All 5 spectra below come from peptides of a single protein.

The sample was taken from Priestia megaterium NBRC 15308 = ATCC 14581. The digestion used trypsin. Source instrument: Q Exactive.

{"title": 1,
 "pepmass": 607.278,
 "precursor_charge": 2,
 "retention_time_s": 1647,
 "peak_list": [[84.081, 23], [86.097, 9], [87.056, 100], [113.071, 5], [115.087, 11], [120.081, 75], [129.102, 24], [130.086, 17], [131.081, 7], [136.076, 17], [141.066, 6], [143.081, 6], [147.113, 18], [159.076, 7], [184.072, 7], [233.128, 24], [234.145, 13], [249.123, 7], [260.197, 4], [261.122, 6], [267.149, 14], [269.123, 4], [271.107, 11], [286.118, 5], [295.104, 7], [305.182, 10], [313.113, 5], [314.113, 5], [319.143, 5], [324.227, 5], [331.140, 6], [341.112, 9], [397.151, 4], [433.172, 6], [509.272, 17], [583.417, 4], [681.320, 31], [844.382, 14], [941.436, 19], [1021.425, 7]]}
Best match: ASNPYGDGFASK
Match probability: 99%
Peaks accounted for: 84.08 -> Imm-K-17, 87.06 -> Imm-N, 120.08 -> Imm-F, 129.10 -> y1-18, 130.09 -> y1-17, 131.08 -> a2, 136.08 -> Imm-Y, 141.07 -> b2-18, 147.11 -> y1, 159.08 -> b2, 233.13 -> PY-28 internal, 234.15 -> y2, 261.12 -> PY internal, 305.18 -> y3, 433.17 -> PYGD internal, 509.27 -> y5, 681.32 -> y7, 844.38 -> y8, 941.44 -> y9

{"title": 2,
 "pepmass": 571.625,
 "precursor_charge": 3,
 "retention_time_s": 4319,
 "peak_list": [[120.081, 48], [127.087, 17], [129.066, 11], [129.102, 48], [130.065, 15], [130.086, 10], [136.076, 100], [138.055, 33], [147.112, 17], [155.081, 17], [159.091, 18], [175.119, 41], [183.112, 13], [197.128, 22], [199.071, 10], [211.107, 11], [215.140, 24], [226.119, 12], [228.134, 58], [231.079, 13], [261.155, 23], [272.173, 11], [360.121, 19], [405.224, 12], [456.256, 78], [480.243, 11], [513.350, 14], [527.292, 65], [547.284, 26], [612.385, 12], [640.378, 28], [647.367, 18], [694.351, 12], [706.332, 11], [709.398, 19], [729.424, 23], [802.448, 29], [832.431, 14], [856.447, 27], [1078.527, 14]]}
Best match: RIADAISEYFSAQNK
Match probability: 99%
Peaks accounted for: 120.08 -> Imm-F, 127.09 -> b2-17^2, 129.10 -> y1-18, 130.09 -> y1-17, 136.08 -> Imm-Y, 147.11 -> y1, 261.16 -> y2, 456.26 -> b4, 527.29 -> b5, 547.28 -> y5, 612.39 -> a6, 640.38 -> b6, 694.35 -> y6, 709.40 -> b7-18, 856.45 -> b8

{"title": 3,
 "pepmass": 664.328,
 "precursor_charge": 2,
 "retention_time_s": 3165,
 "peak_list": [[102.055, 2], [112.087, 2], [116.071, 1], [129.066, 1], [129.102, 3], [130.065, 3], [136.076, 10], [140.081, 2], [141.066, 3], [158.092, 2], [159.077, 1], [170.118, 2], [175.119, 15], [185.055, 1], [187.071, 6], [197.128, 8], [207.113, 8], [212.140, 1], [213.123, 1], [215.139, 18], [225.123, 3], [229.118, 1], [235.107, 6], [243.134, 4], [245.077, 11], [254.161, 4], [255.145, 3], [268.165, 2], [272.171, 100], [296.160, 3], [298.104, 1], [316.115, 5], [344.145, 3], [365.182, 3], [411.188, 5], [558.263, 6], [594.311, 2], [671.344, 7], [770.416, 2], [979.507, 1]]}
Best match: ELADEVLGNDPR
Match probability: 99%
Peaks accounted for: 102.06 -> a1, 112.09 -> Imm-R-17, 158.09 -> y1-17, 159.08 -> AD-28 internal, 175.12 -> y1, 187.07 -> AD internal, 215.14 -> a2, 225.12 -> b2-18, 229.12 -> EV internal, 243.13 -> b2, 245.08 -> DE internal, 254.16 -> y2-18, 255.15 -> y2-17, 272.17 -> y2, 296.16 -> b3-18, 298.10 -> ADE-18 internal, 316.12 -> ADE internal, 344.15 -> DEV internal, 411.19 -> b4-18, 558.26 -> y5, 671.34 -> y6, 770.42 -> y7

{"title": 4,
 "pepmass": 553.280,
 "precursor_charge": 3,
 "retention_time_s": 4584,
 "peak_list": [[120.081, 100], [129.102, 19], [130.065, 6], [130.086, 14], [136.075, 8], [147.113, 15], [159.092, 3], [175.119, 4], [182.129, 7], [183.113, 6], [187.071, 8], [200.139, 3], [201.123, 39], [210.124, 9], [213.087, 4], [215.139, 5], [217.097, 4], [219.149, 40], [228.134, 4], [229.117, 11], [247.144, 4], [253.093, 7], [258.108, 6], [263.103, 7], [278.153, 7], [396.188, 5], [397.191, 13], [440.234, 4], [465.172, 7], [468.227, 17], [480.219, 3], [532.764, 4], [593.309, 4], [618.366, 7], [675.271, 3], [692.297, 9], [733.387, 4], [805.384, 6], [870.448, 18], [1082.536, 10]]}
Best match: VFDITPDHDLNIMK
Match probability: 99%
Peaks accounted for: 120.08 -> Imm-F, 129.10 -> y1-18, 130.09 -> y1-17, 147.11 -> y1, 200.14 -> LN-28 internal, 201.12 -> DI-28 internal, 213.09 -> PD internal, 215.14 -> IT internal, 219.15 -> a2, 228.13 -> LN internal, 229.12 -> DI internal, 247.14 -> b2, 253.09 -> DH internal, 263.10 -> FD internal, 278.15 -> y2, 465.17 -> PDHD internal, 480.22 -> HDLN internal, 532.76 -> y9-18^2, 618.37 -> y5, 692.30 -> PDHDLN internal, 733.39 -> y6, 870.45 -> y7, 1082.54 -> y9

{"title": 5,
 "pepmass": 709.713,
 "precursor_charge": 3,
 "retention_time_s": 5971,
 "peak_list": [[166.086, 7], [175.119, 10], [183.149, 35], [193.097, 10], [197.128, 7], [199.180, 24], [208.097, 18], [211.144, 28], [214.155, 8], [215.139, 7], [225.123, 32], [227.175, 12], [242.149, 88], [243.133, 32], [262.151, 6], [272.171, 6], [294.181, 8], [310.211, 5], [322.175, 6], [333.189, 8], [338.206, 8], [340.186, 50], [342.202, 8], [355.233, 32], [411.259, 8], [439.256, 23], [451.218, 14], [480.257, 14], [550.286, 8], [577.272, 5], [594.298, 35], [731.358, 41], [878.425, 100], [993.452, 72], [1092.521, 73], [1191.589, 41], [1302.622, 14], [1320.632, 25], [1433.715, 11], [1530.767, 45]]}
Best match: IQLIEPLEVVDFHNFASR
Match probability: 99%
Peaks accounted for: 175.12 -> y1, 183.15 -> PL-28 internal, 199.18 -> LI-28 internal, 211.14 -> PL internal, 214.16 -> a2, 215.14 -> IE-28 internal, 225.12 -> b2-17, 227.18 -> LI internal, 242.15 -> b2, 243.13 -> IE internal, 262.15 -> y2, 322.18 -> IEP-18 internal, 333.19 -> y3, 338.21 -> b3-17, 340.19 -> IEP internal, 342.20 -> LEV internal, 355.23 -> b3, 439.26 -> PLEV internal, 480.26 -> y4, 577.27 -> y5-17, 594.30 -> y5, 731.36 -> y6, 878.43 -> y7, 993.45 -> y8, 1092.52 -> y9, 1191.59 -> y10, 1302.62 -> y11-18, 1320.63 -> y11, 1433.72 -> y12, 1530.77 -> y13

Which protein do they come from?
UDP-N-acetylglucosamine 2-epimerase (non-hydrolyzing) (BG04_3438, A0A0B6AKQ8).

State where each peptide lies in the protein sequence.
VFDITPDHDLNIMK (54-67), ELADEVLGNDPR (249-260), IQLIEPLEVVDFHNFASR (261-278), ASNPYGDGFASK (348-359), RIADAISEYFSAQNK (360-374).

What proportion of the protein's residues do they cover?
19% coverage, from 71 of 374 residues.